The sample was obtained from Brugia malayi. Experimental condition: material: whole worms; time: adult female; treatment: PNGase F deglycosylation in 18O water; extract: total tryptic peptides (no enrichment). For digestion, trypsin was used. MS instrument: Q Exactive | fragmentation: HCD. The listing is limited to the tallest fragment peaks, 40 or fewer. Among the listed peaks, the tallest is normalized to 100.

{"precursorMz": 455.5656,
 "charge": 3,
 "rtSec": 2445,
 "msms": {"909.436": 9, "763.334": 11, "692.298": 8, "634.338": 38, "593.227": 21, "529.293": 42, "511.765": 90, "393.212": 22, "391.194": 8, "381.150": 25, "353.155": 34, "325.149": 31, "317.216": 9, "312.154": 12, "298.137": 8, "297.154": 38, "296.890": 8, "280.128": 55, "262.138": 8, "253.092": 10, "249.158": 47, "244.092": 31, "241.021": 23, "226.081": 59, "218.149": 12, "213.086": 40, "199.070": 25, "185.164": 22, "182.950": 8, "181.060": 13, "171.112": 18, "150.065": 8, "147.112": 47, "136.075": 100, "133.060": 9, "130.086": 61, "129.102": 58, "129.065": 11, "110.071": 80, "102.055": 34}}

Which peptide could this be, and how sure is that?
ENVLGADHPDVAK (confidence 99%)

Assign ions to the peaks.
- a(1), 102.055
- imm. H, 110.071
- internal-GA, 129.065
- y(1)-18, 129.102
- y(1)-17, 130.086
- y(1), 147.112
- internal-LG, 171.112
- internal-PD, 213.086
- y(2), 218.149
- b(2)-18, 226.081
- b(2), 244.092
- internal-DH, 253.092
- internal-PDV, 312.154
- y(3), 317.216
- b(3)-18, 325.149
- internal-GADH, 381.150
- y(7)^2, 391.194
- y(10)^2, 511.765
- y(5), 529.293
- y(9), 909.436

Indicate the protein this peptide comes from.
Kinesin light chain (Bm2299, A0A1P6BTS5), residues 321 to 333 (not unique: other genes encoding it, 2).

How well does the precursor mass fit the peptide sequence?
The calculated m/z is 455.5650, so the error is +1.3 ppm.

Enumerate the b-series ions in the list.
b2.